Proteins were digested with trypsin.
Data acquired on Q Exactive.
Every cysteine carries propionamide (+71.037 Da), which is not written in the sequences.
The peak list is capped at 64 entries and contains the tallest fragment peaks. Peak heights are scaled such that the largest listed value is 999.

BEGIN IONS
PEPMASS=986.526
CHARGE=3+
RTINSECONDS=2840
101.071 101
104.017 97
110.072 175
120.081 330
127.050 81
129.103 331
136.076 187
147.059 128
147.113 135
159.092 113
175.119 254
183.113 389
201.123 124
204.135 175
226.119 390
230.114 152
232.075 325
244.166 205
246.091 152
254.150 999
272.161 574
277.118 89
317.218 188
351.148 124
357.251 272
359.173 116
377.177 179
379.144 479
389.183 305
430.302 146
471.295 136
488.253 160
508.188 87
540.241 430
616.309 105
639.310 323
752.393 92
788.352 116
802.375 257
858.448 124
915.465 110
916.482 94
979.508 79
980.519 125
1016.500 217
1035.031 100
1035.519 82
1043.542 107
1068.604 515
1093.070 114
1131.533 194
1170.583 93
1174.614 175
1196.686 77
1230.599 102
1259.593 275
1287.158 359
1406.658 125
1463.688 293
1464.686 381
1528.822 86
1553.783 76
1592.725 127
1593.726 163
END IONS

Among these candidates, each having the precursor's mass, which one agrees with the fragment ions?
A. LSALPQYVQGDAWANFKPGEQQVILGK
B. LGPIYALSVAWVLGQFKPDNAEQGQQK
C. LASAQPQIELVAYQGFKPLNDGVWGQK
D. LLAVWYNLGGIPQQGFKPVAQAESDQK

A = LSALPQYVQGDAWANFKPGEQQVILGK. Matched fragment ions of the b and y series: 13 for A, 2 for B, 3 for C and 1 for D.

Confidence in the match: 99%
Ion assignments:
Q immonium	101.071
F immonium	120.081
y1-H2O	129.103
Y immonium	136.076
y1	147.113
W immonium	159.092
b2-H2O	183.113
b2	201.123
y2	204.135
internal PQ	226.119
a3	244.166
b3-H2O	254.150
b3	272.161
y3	317.218
internal PQY	389.183
y4	430.302
internal PQYV	488.253
internal PQYVQ	616.309
y18++	979.508
p-H2O+++	980.519
y19-NH3++	1035.031
y19++	1043.542
y10	1068.604
y20++	1093.070
y21++	1174.614
y11	1196.686
y23++	1287.158
Apparently also in the isolation window: CGFEGFQDTLYVYSDR/2 at m/z 985.94, with y1 175.119, b2 232.075, y3 377.177, b3 379.144, b4 508.188, y4 540.241, y5 639.310, y6 802.375, y8 1016.500, y9 1131.533, y10 1259.593, y11 1406.658, y12 1463.688, y13 1592.725